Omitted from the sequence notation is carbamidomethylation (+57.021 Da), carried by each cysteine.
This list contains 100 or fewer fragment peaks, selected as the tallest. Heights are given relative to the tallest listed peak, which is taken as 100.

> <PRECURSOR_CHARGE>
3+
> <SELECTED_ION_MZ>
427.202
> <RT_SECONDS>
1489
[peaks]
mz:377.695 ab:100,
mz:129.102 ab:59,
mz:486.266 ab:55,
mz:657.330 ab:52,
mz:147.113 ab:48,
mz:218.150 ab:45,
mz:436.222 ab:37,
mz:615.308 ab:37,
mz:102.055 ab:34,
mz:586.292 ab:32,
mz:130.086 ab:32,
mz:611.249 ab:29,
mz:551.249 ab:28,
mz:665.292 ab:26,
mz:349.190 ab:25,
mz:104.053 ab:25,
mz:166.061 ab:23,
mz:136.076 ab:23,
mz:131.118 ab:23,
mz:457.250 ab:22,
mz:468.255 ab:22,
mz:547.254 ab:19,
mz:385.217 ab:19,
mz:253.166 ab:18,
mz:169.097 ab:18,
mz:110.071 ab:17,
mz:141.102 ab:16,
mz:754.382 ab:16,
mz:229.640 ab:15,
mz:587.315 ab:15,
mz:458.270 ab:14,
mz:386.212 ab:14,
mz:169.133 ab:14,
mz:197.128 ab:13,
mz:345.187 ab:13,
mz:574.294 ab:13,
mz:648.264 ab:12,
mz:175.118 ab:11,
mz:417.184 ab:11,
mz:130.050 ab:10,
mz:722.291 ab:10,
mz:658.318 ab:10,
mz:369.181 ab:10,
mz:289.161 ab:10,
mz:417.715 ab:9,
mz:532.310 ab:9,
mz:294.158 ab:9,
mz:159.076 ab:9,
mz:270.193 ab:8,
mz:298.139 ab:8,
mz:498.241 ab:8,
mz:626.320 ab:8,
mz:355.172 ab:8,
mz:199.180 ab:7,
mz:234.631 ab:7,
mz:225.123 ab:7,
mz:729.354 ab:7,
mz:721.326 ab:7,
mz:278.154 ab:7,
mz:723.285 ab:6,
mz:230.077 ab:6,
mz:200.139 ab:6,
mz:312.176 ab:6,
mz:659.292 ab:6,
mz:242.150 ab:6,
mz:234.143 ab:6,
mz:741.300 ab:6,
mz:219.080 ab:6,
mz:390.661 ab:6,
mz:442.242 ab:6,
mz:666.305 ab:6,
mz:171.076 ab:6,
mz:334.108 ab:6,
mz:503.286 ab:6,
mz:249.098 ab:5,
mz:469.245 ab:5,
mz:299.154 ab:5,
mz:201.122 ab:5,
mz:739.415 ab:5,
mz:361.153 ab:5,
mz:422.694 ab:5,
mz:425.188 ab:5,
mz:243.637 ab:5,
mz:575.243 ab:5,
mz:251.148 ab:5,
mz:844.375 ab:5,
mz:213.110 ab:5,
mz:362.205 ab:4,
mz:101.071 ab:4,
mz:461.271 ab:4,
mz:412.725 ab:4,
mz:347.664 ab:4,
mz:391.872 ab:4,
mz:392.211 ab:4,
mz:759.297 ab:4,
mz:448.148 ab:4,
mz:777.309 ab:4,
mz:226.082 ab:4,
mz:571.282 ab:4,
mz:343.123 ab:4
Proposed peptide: LRDTENDSMAK [0.99]
Molecular formula: C50H86N16O21S
Monoisotopic mass: 1278.5874 Da
Matched intensity: 44%
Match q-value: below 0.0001
Protein's organism: Mus musculus
Measured neutral mass: 1278.584 Da
Ion assignments:
129.102: y1-H2O
486.266: b4
147.113: y1
218.150: y2
436.222: y4
615.308: b5
102.055: Imm-E
130.086: y1-NH3
551.249: y5
665.292: y6
349.190: y3
104.053: Imm-M
468.255: b4-H2O
385.217: b3
253.166: b2-NH3
587.315: a5
458.270: a4
648.264: y6-NH3
270.193: b2
234.631: b4-H2O^2
729.354: b6
200.139: y2-H2O
334.108: int. DSM
469.245: b4-NH3
299.154: b5-H2O^2
201.122: y2-NH3
422.694: b7^2
243.637: b4^2
575.243: y10-NH3^2
844.375: b7
448.148: int. NDSM
777.309: y7-NH3
Likely co-fragmented peptide: VPAEAPNR, charge 2, m/z 427.23; its peaks: y1 175.118, b2 197.128, y2 289.161, y3 386.212, y4 457.250, y5 586.292, y6 657.330, y7 754.382

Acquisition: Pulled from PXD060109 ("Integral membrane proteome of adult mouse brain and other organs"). The sample under study is from Mus musculus. Sample details: genotype: wild type; material: spleen; extract: integral membrane fraction (carbonate-extracted); time: adult. Peptides were produced with trypsin as the protease.